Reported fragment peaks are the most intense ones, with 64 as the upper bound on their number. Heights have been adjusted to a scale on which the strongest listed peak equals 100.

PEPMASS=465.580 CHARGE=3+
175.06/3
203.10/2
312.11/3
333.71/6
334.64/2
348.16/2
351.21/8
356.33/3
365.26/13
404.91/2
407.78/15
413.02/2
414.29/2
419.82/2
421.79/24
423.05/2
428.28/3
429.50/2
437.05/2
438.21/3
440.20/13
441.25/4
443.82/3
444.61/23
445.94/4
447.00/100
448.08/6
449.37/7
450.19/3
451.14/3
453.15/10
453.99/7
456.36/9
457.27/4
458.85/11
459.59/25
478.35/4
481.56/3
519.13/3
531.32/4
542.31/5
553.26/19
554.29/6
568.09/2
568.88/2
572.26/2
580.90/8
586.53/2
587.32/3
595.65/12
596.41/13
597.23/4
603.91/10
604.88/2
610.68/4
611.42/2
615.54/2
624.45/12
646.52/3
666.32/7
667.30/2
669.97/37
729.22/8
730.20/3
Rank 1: EDILEELLQHR
Estimated confidence: fairly high, 95%
Modified residues: none
Chemical formula: C60H99N17O21
Calculated monoisotopic mass: 1393.7201 Da
Explained intensity: 31%
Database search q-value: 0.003
Observed mass: 1393.718 Da
Stretches of unproven order: E1-E6
Annotated peaks: y1 175.06, y2 312.11, y5++ 333.71, b6++ 365.26, b7++ 421.79, y3 440.20, y3 isotope 441.25, b4-H2O 453.15, prec-H2O+++ 459.59, y4 553.26, y4 isotope 554.29, y10-H2O++ 624.45, y5 666.32, y5 isotope 667.30, b6 729.22, b6 isotope 730.20

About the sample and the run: Sample details: run type: standard; material: synthetic tryptic peptide pool. Acquired on Orbitrap Fusion ETD with CID. Low-resolution MS/MS; allow 0.5 m/z on fragment masses. Origin: chemical peptide synthesis.